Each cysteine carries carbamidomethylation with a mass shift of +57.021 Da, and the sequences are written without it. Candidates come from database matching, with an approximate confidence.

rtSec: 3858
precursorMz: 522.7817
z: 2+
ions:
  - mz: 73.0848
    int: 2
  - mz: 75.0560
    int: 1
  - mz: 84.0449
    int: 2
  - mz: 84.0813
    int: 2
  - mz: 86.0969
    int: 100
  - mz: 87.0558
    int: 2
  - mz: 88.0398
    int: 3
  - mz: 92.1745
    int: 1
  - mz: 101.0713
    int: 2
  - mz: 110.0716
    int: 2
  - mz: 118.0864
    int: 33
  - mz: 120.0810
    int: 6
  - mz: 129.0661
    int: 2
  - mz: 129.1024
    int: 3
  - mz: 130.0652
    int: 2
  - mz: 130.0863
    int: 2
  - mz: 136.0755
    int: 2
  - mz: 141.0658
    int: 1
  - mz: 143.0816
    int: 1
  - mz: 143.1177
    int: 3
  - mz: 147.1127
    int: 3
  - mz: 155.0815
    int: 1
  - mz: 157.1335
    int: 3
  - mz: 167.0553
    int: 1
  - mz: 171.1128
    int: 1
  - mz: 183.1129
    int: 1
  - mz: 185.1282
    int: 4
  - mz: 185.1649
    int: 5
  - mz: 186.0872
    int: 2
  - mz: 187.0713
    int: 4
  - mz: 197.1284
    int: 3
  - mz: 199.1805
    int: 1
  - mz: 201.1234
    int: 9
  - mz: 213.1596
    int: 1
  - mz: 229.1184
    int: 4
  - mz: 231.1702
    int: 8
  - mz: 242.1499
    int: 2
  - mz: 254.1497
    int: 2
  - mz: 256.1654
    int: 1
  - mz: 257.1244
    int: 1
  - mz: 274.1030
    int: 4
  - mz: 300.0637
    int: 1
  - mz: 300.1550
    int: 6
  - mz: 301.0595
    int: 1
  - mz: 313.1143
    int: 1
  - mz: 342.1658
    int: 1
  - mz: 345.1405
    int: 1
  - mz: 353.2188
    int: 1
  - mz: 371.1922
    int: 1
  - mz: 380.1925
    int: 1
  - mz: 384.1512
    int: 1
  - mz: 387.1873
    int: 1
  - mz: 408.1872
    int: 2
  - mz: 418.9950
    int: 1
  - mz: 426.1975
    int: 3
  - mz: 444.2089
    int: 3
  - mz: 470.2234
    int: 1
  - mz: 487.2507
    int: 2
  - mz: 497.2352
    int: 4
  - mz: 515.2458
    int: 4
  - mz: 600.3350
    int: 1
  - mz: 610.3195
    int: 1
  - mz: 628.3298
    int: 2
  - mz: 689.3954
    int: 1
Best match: AGLSDAIADLV
How sure: firm
Modifications: none
Elemental formula: C45H77N11O17
Calculated mass: 1043.5499 Da
Precursor error: -1.0 ppm
Explained intensity: 77%
Protein match: ATP phosphoribosyltransferase (hisG, B6EJ87)
Position in protein: 160-170
Measured neutral mass: 1043.549 Da
Residues whose order the peaks leave open: A1-G2, S4-D5, A8-D9
Identified fragments: 86.0969 is imm(L/I), 88.0398 is imm(D), 101.0713 is a2, 118.0864 is y1, 129.0661 is b2, 143.1177 is internal GL-CO, 157.1335 is internal AI-CO, 171.1128 is internal GL, 183.1129 is internal LS-H2O, 185.1282 is internal AI, 187.0713 is internal DA, 201.1234 is internal LS, 213.1596 is y2-H2O, 229.1184 is internal DL, 231.1702 is y2, 242.1499 is b3, 256.1654 is internal AIA, 274.1030 is internal SDA, 300.1550 is internal DAI, 371.1922 is internal DAIA, 387.1873 is internal LSDA, 426.1975 is b5-H2O, 444.2089 is b5, 487.2507 is a6, 497.2352 is b6-H2O, 515.2458 is b6, 600.3350 is a7, 610.3195 is b7-H2O, 628.3298 is b7

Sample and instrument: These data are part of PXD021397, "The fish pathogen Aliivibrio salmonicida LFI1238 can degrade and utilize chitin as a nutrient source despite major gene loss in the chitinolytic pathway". Species of origin: Aliivibrio salmonicida LFI1238. Conditions of this sample: strain: LFI1238; medium: minimal medium with 1% beta-chitin as sole carbon source; time: mid-exponential phase. Enzyme: trypsin. Acquisition details: instrument Q Exactive, fragmentation HCD.